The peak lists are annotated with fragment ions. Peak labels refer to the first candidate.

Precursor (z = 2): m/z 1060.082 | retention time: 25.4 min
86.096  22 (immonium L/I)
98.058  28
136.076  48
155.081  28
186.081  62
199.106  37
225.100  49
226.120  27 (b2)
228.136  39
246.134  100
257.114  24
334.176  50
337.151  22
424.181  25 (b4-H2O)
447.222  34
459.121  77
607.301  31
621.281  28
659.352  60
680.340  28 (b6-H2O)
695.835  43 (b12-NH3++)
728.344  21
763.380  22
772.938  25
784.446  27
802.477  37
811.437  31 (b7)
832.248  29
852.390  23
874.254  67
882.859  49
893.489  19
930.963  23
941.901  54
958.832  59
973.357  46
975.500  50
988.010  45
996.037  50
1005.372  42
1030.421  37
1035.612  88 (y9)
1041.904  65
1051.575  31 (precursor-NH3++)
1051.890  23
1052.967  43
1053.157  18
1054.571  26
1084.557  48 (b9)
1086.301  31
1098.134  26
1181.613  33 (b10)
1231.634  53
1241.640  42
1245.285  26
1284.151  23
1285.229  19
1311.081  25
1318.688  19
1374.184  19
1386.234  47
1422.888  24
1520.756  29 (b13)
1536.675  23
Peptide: PQTDKQIC[Carbamidomethyl]IPPELPELLK [fairly high, 90%]
Modified residues: carbamidomethylation on C8
Molecular formula: C95H159N23O29S
Calculated monoisotopic mass: 2118.1395 Da
Bond coverage: 5 of 17
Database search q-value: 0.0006
Protein: Rhophilin associated tail protein 1 (ROPN1, F6VE27)
Taxon: Equus caballus
Order not shown by the fragments: P1-Q2, T3-I7, C8-I9, P11-L13, P14-K18

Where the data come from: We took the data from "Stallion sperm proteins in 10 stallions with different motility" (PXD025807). Organism(s): Equus caballus. Experimental condition: material: spermatozoa; method: reversed-phase UHPLC, positive ESI, Q-TOF, auto MS/MS, label-free. Proteolytic enzyme: trypsin. Fragmentation mode: CID.